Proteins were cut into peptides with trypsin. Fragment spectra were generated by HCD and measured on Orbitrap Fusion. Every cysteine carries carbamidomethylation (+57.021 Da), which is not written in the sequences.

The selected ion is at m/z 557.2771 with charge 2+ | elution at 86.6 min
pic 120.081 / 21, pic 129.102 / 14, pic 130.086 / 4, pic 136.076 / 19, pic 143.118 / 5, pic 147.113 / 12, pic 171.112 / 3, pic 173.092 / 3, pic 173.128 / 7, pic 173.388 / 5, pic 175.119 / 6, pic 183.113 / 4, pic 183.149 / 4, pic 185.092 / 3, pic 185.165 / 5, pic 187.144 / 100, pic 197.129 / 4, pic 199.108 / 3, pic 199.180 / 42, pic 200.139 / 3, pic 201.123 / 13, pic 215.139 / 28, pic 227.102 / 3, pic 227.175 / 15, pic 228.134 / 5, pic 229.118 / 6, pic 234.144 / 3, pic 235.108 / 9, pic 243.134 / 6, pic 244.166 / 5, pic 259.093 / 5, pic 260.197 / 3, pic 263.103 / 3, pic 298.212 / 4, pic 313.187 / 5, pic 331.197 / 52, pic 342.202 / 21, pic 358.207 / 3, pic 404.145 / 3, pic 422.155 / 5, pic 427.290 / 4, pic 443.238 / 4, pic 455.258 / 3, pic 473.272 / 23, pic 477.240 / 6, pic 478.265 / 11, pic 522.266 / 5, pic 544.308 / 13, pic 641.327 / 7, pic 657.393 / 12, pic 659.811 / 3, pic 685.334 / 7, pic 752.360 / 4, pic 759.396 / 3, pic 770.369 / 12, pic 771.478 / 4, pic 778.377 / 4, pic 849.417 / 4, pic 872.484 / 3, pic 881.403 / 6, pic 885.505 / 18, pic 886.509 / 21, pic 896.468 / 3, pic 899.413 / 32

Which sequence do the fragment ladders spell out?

Converting the precursor at m/z 557.2771 (2+) to neutral mass gives 1112.540 Da.

Starting from water plus a proton (19.018), the y series reads from the C-terminus:
y1 147.113: +128.095 = K
y2 234.144: +87.031 = S
y3 331.197: +97.053 = P
y4 478.265: +147.068 = F
y5 641.327: +163.062 = Y
y6 770.369: +129.042 = E
y7 899.413: +129.044 = E
How far from the last y ion to MH+? 214.13 = possibly L/I + T (order not shown)

These singly charged ions give only part of the sequence: <214.13>EEYFPSK.

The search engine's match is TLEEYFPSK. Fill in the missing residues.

The gap of 214.13 is TL, calculated 214.132.
Its calculated mass is 1112.539 Da, and the precursor gives 1112.540.

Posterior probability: 0.99
Peak annotations: 120.081 -> immonium F, 129.102 -> y1-H2O, 130.086 -> y1-NH3, 136.076 -> immonium Y, 147.113 -> y1, 185.092 -> PS internal, 187.144 -> a2, 197.129 -> b2-H2O, 215.139 -> b2, 234.144 -> y2, 243.134 -> LE internal, 259.093 -> EE internal, 313.187 -> y3-H2O, 331.197 -> y3, 404.145 -> EEY-H2O internal, 422.155 -> EEY internal, 478.265 -> y4, 641.327 -> y5, 752.360 -> y6-H2O, 770.369 -> y6, 881.403 -> y7-H2O, 899.413 -> y7